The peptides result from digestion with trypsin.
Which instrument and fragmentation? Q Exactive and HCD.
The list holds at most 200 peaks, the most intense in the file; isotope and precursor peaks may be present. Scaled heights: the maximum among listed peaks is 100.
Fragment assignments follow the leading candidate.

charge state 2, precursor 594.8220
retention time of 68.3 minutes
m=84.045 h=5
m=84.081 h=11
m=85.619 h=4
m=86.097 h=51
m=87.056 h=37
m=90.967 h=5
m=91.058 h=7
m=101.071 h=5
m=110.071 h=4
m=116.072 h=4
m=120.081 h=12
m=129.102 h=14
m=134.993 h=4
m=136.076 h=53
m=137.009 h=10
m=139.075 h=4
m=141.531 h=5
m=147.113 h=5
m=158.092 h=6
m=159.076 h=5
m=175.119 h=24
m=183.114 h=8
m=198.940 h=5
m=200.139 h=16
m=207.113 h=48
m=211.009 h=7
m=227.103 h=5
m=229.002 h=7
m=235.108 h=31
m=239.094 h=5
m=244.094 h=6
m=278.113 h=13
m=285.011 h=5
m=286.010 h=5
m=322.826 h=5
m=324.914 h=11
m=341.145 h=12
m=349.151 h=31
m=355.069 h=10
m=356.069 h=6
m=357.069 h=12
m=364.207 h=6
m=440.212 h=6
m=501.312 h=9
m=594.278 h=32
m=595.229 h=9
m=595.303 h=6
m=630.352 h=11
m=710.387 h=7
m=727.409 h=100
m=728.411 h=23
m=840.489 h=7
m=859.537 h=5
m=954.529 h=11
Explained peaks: 727.41 (y6); 136.08 (immonium Y); 86.10 (immonium L/I); 207.11 (a2); 87.06 (immonium N); 349.15 (b3); 235.11 (b2); 175.12 (y1); 728.41 (y6 M+1); 278.11 (int. YN); 341.15 (int. PEN); 954.53 (y8); 630.35 (y5); 501.31 (y4); 710.39 (y6-NH3); 840.49 (y7); 440.21 (int. PENV); 158.09 (y1-NH3); 244.09 (int. EN); 364.21 (y6++); 84.05 (immonium E-H2O); 227.10 (int. PE)
Best candidate: AYNLPENVLR (prob. 99%)
Modifications: none
Elemental formula: C53H85N15O16
Mass error: -0.4 ppm
Intensity explained: 66%
Precursor neutral mass: 1187.629 Da
Residues the ladder does not order: A1-Y2, N7-L9